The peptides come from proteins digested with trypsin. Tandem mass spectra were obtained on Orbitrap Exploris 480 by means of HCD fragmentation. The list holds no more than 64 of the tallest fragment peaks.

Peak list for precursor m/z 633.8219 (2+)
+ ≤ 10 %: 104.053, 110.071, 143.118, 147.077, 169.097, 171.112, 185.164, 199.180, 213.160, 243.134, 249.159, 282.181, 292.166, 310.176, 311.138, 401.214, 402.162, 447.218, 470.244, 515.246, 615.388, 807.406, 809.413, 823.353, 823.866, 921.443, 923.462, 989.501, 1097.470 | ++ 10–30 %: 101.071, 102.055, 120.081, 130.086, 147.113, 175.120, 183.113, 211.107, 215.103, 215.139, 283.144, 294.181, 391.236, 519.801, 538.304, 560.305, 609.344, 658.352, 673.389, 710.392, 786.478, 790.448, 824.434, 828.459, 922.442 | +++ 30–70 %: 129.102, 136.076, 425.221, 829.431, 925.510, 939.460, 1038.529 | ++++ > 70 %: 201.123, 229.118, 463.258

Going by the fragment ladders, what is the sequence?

Precursor m/z = 633.8219, charge = 2+, neutral mass = 1265.629 Da.

Stepping through the y ions from the C-terminus, beginning from water plus a proton (19.018):
y1 147.113: +128.095 = K
y2 294.181: +147.068 = F
y3 425.221: +131.040 = M
y4 538.304: +113.083 = L/I
y5 609.344: +71.040 = A
y6 710.392: +101.048 = T
y7 824.434: +114.042 = N
y8 939.460: +115.026 = D
y9 1038.529: +99.069 = V
Whole peptide (MH+) minus the last y ion: 228.11 = maybe D + L/I, or E + V, or M + P; order not shown

Reading, N- to C-terminus: [228.11]VDNTALMFK (unresolved stretches are given as masses). L stands for leucine or isoleucine, which have the same mass.

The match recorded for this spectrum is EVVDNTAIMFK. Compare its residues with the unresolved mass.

228.11 = EV (calculated 228.111)
Its calculated mass is 1265.633 Da, and the precursor gives 1265.629.

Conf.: 99%
Peak annotations: 102.055 a1; 104.053 imm(M); 120.081 imm(F); 129.102 y1-H2O; 130.086 y1-NH3; 147.113 y1; 201.123 a2; 211.107 b2-H2O; 215.103 internal VD; 229.118 b2; 294.181 y2; 310.176 b3-H2O; 402.162 internal DNTA; 425.221 y3; 538.304 y4; 609.344 y5; 710.392 y6; 807.406 y7-NH3; 824.434 y7; 921.443 y8-H2O; 922.442 y8-NH3; 939.460 y8; 1038.529 y9